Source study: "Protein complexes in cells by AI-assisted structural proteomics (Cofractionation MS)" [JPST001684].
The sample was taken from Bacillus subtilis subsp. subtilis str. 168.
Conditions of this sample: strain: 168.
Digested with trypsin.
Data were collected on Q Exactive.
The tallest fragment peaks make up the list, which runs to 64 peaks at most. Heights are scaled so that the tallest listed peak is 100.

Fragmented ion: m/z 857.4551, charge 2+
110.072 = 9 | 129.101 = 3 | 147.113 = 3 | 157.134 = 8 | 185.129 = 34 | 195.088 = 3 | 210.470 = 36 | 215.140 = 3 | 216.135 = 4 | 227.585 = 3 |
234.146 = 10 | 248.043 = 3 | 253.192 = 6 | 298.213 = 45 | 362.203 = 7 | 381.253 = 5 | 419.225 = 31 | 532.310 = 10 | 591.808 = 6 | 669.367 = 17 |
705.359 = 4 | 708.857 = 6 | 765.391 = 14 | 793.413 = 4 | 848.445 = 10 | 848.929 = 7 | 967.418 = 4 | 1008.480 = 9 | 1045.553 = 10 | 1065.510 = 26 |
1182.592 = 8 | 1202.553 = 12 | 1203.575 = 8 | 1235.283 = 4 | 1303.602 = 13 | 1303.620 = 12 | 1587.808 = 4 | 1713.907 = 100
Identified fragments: 110.07 -> imm(H), 129.10 -> y1-H2O, 147.11 -> y1, 157.13 -> a2, 185.13 -> b2, 195.09 -> int. HG, 215.14 -> int. LT, 216.14 -> y2-H2O, 234.15 -> y2, 298.21 -> b3, 362.20 -> y4, 419.23 -> y5, 532.31 -> y6, 591.81 -> b11 2+, 669.37 -> y7, 705.36 -> b14 2+, 708.86 -> y14 2+, 765.39 -> y15 2+, 848.45 -> p-H2O 2+, 848.93 -> p-NH3 2+, 1008.48 -> y10, 1045.55 -> b10, 1065.51 -> y11, 1182.59 -> b11, 1202.55 -> y12, 1303.62 -> y13, 1713.91 -> p
Top candidate: AILLTHGHSDHIGGASK, probability 0.99
Modified residues: none
Elemental formula: C74H120N24O23
Calculated mass: 1712.8958 Da
Explained intensity: 82%
Bonds covered: 13 of 16
From protein: Probable metallo-hydrolase YybB (yybB, P37502)
Location: 62-78
Stretches of unproven order: A1-I2, H8-D10